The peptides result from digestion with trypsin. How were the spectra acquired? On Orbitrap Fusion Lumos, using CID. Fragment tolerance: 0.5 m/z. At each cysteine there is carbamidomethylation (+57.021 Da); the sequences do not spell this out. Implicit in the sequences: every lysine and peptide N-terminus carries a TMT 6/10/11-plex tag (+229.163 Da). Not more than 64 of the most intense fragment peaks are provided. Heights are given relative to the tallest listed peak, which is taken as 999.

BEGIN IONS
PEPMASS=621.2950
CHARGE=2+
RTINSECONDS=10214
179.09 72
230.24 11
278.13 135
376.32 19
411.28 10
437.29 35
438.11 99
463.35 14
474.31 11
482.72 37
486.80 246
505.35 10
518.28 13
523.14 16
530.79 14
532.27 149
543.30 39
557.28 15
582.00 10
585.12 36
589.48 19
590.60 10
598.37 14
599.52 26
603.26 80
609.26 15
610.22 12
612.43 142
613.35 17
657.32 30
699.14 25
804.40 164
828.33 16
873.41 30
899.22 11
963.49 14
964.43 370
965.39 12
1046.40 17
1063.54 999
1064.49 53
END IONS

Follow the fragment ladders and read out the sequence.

A precursor at m/z 621.2950 with charge 2+ means a neutral mass of 1240.575 Da.

With water plus a proton (19.018) as the starting point, the y ladder from the C-terminus reads:
y1 179.09: +160.07 = C(+57.02)
y2 278.13: +99.04 = V
y3 438.11: +159.98 = C(+57.02)
y4 585.12: +147.01 = F
y5 699.14: +114.02 = N
End of the y ladder to MH+: 542.44 = residues left unassigned

b ladder (N-terminus first), start = proton (1.007):
b 543.30: +542.29 = residues left unassigned
b 657.32: +114.02 = N
b 804.40: +147.08 = F
b 964.43: +160.03 = C(+57.02)
b 1063.54: +99.11 = V
From the final b ion to the full peptide (MH+, water subtracted): 160.03 = C(+57.02)

So far the sequence reads <542.29>NFCVC, with masses in place of the unread parts.

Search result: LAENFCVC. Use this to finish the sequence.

542.29 = (+229.16)-LAE (calculated 542.327)
Calculated mass 1240.578 Da; observed 1240.575 Da.

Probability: 99%
Explained peaks: 179.09 [y1], 278.13 [y2], 438.11 [y3], 543.30 [b3], 585.12 [y4], 612.43 [prec-H2O²⁺], 657.32 [b4], 699.14 [y5], 804.40 [b5], 964.43 [b6], 965.39 [b6+i], 1063.54 [b7], 1064.49 [b7+i]